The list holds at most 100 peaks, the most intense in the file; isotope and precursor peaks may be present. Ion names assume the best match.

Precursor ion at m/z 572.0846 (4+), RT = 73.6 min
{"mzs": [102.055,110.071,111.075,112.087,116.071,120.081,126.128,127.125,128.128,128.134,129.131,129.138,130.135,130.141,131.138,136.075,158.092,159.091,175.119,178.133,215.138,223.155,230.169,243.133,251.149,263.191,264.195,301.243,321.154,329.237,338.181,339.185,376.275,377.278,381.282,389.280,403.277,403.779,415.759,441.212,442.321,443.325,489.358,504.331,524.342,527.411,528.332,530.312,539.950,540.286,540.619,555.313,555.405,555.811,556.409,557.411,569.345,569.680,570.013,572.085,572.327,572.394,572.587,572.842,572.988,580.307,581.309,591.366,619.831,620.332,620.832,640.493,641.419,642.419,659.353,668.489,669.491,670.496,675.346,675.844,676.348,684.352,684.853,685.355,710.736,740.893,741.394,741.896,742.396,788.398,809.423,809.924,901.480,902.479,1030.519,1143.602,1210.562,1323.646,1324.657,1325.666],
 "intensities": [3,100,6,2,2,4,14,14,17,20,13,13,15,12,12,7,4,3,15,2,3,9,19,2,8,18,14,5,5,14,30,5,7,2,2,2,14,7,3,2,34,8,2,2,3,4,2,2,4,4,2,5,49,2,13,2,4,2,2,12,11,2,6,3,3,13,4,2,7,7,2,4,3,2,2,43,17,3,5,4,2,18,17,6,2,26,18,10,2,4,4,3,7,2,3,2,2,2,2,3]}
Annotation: 102.055 [imm E], 110.071 [imm H], 111.075 [imm H 13C], 112.087 [imm R-17], 126.128 [reporter ion], 127.125 [reporter ion], 128.128 [reporter ion], 128.134 [reporter ion], 129.131 [reporter ion], 129.138 [reporter ion], 130.135 [reporter ion], 130.141 [reporter ion], 131.138 [reporter ion], 136.075 [imm Y], 158.092 [y1-17], 175.119 [y1], 215.138 [int(LE-28)], 223.155 [int(LH-28)], 230.169 [tag ion], 243.133 [int(LE)], 251.149 [int(LH)], 301.243 [a1], 321.154 [y2-17], 329.237 [b1], 338.181 [y2], 339.185 [y2 13C], 403.277 [b5(2+)], 403.779 [b5(2+) 13C], 442.321 [b2], 443.325 [b2 13C], 524.342 [b7(2+)], 527.411 [a3], 530.312 [int(GK[TMT6plex]D)], 539.950 [y11(3+)], 540.286 [y11(3+) 13C], 540.619 [y11(3+) 13C2], 555.313 [y7(2+)], 555.405 [b3], 555.811 [y7(2+) 13C], 556.409 [b3 13C], 557.411 [b3 13C2], 569.345 [b11(3+)], 569.680 [b11(3+) 13C], 570.013 [b11(3+) 13C2], 572.085 [precursor(4+)], 580.307 [y4], 581.309 [y4 13C], 619.831 [y8(2+)], 620.332 [y8(2+) 13C], 620.832 [y8(2+) 13C2], 640.493 [a4], 659.353 [int(EGK[TMT6plex]D)], 668.489 [b4], 669.491 [b4 13C], 670.496 [b4 13C2], 675.346 [y9-18(2+)], 675.844 [y9-18(2+) 13C], 676.348 [y9-18(2+) 13C2], 684.352 [y9(2+)], 684.853 [y9(2+) 13C], 685.355 [y9(2+) 13C2], 740.893 [y10(2+)], 741.394 [y10(2+) 13C], 741.896 [y10(2+) 13C2], 742.396 [y10(2+) 13C3], 809.423 [y11(2+)], 809.924 [y11(2+) 13C]
ID: [TMT6plex]-VLLLHLEEGK[TMT6plex]DLEYR
Chance of being right: 99%
Molecular formula: C99[13C]8H175N23[15N]2O29; Share of listed intensity explained: 86%; Bond coverage: 11 of 14; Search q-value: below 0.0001; Protein: Unconventional myosin-Va (Myo5a, Q99104); Precursor neutral mass: 2284.309 Da

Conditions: The origin of the sample is Mus musculus. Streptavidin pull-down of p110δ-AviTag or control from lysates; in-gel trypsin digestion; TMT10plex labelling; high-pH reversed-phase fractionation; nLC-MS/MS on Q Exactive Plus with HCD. Sample details: material: CD4+ T cell blasts; extract: streptavidin affinity purification; mixed: p110δ-AviTag vs control pull-down, unstimulated vs TCR-stimulated. Proteins were digested with trypsin. Acquisition: HCD on Q Exactive Plus.